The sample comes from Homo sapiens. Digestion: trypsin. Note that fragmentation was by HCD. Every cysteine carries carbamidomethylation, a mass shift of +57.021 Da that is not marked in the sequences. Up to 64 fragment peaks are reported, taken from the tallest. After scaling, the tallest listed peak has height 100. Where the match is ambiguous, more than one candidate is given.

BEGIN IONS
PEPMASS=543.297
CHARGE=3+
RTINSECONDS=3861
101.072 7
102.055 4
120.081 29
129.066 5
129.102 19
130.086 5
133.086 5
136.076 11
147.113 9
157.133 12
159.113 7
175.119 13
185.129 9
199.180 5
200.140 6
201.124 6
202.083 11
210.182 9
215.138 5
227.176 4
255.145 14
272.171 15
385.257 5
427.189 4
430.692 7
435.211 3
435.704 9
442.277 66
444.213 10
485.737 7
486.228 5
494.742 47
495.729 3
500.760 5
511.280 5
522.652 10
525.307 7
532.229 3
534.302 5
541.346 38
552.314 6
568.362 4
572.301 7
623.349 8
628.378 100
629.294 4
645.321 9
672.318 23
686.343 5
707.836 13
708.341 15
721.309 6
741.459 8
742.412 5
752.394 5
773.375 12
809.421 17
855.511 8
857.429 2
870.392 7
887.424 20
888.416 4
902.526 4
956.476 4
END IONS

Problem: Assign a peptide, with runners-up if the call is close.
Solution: SNSKDIQNLSVGLPR
Est. probability: 0.99

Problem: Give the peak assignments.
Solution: 101.072 [immonium Q]; 175.119 [y(1)]; 201.124 [internal-LS]; 202.083 [b(2)]; 255.145 [y(2)-NH3]; 272.171 [y(2)]; 385.257 [y(3)]; 435.211 [b(8)-H2O²⁺]; 435.704 [b(8)-NH3²⁺]; 442.277 [y(4)]; 444.213 [b(8)²⁺]; 500.760 [b(9)²⁺]; 532.229 [b(5)]; 541.346 [y(5)]; 628.378 [y(6)]; 645.321 [b(6)]; 741.459 [y(7)]; 773.375 [b(7)]; 855.511 [y(8)]; 870.392 [b(8)-NH3]; 887.424 [b(8)]

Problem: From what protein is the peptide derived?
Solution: Cyclin-dependent kinase-like 5 (CDKL5, O76039), residues 341 to 355.

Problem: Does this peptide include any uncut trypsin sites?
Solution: Missed after K4; count 1.

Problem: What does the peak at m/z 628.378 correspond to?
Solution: The ion y(6) accounts for m/z 628.378: the last 6 residues (SVGLPR), charge 1+.